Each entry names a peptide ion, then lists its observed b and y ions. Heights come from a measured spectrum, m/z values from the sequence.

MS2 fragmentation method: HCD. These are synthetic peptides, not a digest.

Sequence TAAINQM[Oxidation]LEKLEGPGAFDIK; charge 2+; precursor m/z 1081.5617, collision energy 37
147.113/38 = y1
173.092/63 = b2
244.129/100 = b3
260.197/48 = y2
357.213/16 = b4
375.224/24 = y3
471.256/5 = b5
522.292/21 = y4
593.329/8 = y5
599.315/4 = b6
650.351/6 = y6
746.350/3 = b7
747.404/26 = y7
782.408/3 = y14 2+
804.425/50 = y8
859.434/4 = b8
933.468/20 = y9
1046.552/21 = y10
1174.647/14 = y11
1303.689/8 = y12
1416.773/8 = y13

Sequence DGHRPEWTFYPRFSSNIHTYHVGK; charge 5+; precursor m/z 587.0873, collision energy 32
147.113/69 = y1
156.077/10 = b4 3+
204.134/100 = y2
303.203/46 = y3
310.115/13 = b3
346.659/11 = b6 2+
421.219/27 = y7 2+
439.699/21 = b7 2+
440.262/14 = y4
466.216/16 = b4
490.223/19 = b8 2+
563.757/12 = b9 2+
578.299/33 = y10 2+
603.325/45 = y5
645.289/16 = b10 2+
685.346/45 = y17 3+
692.311/20 = b6
695.349/29 = y12 2+
704.373/73 = y6
743.352/21 = b18 3+
777.035/21 = b19 3+
932.432/37 = b15 2+
989.453/64 = b16 2+

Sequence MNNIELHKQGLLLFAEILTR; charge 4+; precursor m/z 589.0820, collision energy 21
175.119/8 = y1
195.129/4 = y3 2+
246.091/7 = b2
251.671/17 = y4 2+
276.167/41 = y2
316.192/10 = y5 2+
351.711/22 = y6 2+
360.134/5 = b3
389.251/100 = y3
425.245/30 = y7 2+
464.587/6 = b12 3+
473.218/4 = b4
481.787/3 = y8 2+
502.335/75 = y4
551.304/48 = b14 3+
574.984/42 = b15 3+
584.689/3 = y15 3+
602.260/3 = b5
617.998/56 = b16 3+
631.377/83 = y5
639.835/3 = b11 2+
655.692/12 = b17 3+
693.387/4 = b18 3+
696.377/24 = b12 2+
702.414/64 = y6
703.412/25 = y18 3+
715.344/2 = b6
727.070/2 = b19 3+
741.427/10 = y19 3+
752.919/61 = b13 2+
826.453/47 = b14 2+
849.483/28 = y7
861.972/31 = b15 2+
926.493/78 = b16 2+
962.567/3 = y8
983.035/13 = b17 2+

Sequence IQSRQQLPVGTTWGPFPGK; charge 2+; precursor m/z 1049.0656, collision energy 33
147.113/9 = y1
204.134/11 = y2
242.150/1 = b2
301.187/100 = y3
448.255/5 = y4
485.283/6 = b4
545.308/16 = y5
602.330/33 = y6
613.342/5 = b5
741.400/11 = b6
776.915/4 = b14 2+
788.409/12 = y7
854.484/47 = b7
889.457/7 = y8
928.494/2 = y17 2+
990.504/2 = y9
1047.526/11 = y10
1050.605/18 = b9
1107.627/7 = b10
1208.675/7 = b11
1243.647/26 = y12
1309.722/10 = b12
1356.731/4 = y13
1495.802/13 = b13
1552.823/14 = b14
1768.949/6 = y16
1796.944/8 = b16

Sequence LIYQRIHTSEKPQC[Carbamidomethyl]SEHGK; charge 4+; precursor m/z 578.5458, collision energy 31
147.113/4 = y1
204.134/6 = y2
227.175/11 = b2
341.193/3 = y3
462.774/3 = b7 2+
471.709/8 = y8 2+
508.900/1 = y13 3+
535.756/2 = y9 2+
557.268/3 = y5
598.629/4 = y15 3+
600.277/2 = y10 2+
641.315/7 = y16 3+
643.793/2 = y11 2+
694.317/7 = y12 2+
695.669/100 = y17 3+
703.350/4 = b17 3+
722.357/2 = b18 3+
733.364/20 = y18 3+
762.847/2 = y13 2+
942.410/8 = y8

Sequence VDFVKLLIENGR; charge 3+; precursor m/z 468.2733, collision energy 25
175.119/1 = y1
215.103/30 = b2
232.140/2 = y2
294.659/4 = y5 2+
346.183/13 = y3
351.713/1 = b6 2+
362.171/8 = b3
408.255/1 = b7 2+
461.239/2 = b4
471.790/24 = y8 2+
475.226/38 = y4
521.324/16 = y9 2+
586.340/3 = b10 2+
588.310/27 = y5
594.859/85 = y10 2+
652.372/100 = y11 2+
701.394/20 = y6
702.419/13 = b6
814.478/21 = y7
815.503/19 = b7
928.587/2 = b8
942.573/8 = y8

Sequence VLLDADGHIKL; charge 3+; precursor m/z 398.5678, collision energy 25
132.102/6 = y1
213.160/34 = b2
260.197/15 = y2
284.184/5 = y5 2+
326.244/1 = b3
341.698/3 = y6 2+
373.281/5 = y3
377.216/16 = y7 2+
434.730/35 = y8 2+
491.272/100 = y9 2+
510.340/2 = y4
547.814/25 = y10 2+
567.361/11 = y5
682.388/16 = y6
753.425/41 = y7
868.452/72 = y8
981.536/6 = y9

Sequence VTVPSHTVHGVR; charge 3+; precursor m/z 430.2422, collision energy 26
175.119/5 = y1
201.123/17 = b2
234.638/1 = y4 2+
284.172/1 = y5 2+
331.209/3 = y3
403.225/17 = y7 2+
446.741/10 = y8 2+
468.268/7 = y4
495.267/100 = y9 2+
544.802/29 = y10 2+
567.336/5 = y5
595.325/8 = y11 2+
668.384/12 = y6
805.443/4 = y7
892.475/4 = y8
989.528/5 = y9

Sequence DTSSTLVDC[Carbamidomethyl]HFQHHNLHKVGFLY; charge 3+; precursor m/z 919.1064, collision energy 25
182.081/7 = y1
217.082/44 = b2
295.165/18 = y2
304.114/9 = b3
492.194/9 = b5
598.324/5 = y5
605.278/16 = b6
614.335/13 = y10 2+
682.865/13 = y11 2+
704.346/9 = b7
726.419/20 = y6
746.894/4 = y12 2+
819.373/7 = b8
820.428/20 = y13 2+
833.357/11 = b14 2+
863.477/13 = y7
888.958/13 = y14 2+
890.379/6 = b15 2+
946.921/6 = b16 2+
968.973/60 = y15 2+
976.561/6 = y8
1026.486/81 = y16 2+
1076.021/100 = y17 2+
1079.498/11 = b18 2+
1090.604/11 = y9
1129.032/4 = b19 2+
1132.563/50 = y18 2+
1157.543/4 = b20 2+
1183.087/33 = y19 2+
1226.603/41 = y20 2+
1231.077/7 = b21 2+
1270.119/29 = y21 2+
1364.722/5 = y11
1528.649/5 = b13